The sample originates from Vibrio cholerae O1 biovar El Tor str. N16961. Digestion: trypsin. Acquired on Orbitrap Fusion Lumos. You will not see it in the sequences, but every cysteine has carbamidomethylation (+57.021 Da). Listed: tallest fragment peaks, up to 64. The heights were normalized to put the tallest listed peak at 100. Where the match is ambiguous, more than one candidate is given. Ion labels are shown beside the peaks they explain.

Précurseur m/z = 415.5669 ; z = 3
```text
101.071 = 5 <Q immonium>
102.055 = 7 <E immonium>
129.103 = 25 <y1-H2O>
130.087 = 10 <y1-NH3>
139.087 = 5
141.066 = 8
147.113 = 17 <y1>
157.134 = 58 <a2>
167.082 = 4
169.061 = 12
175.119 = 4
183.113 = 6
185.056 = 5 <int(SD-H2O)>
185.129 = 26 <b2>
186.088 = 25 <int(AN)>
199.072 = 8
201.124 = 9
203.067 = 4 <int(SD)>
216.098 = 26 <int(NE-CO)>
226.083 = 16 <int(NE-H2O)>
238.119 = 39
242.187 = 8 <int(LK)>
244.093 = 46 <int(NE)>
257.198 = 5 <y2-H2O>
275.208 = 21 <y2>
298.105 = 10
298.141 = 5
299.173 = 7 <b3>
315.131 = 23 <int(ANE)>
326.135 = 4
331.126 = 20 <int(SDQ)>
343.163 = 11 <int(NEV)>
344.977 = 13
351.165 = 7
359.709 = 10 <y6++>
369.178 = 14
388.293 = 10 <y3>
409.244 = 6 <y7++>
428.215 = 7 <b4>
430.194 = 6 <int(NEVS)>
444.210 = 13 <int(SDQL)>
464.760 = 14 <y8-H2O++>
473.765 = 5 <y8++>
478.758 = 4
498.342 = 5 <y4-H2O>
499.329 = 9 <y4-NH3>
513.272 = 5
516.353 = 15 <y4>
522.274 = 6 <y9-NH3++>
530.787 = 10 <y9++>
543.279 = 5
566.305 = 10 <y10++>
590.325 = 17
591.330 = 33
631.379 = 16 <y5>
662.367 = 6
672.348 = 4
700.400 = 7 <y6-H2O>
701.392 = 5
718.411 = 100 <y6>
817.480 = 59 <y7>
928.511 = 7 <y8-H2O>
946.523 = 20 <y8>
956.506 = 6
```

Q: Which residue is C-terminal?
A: Lysine (K).

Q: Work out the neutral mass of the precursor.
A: The m/z less the proton mass (1.00728), all multiplied by 3, is 1243.679 Da.

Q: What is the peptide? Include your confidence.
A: LANEVSDQLKK
Estimated confidence: secure, 99%
Other contenders: nothing close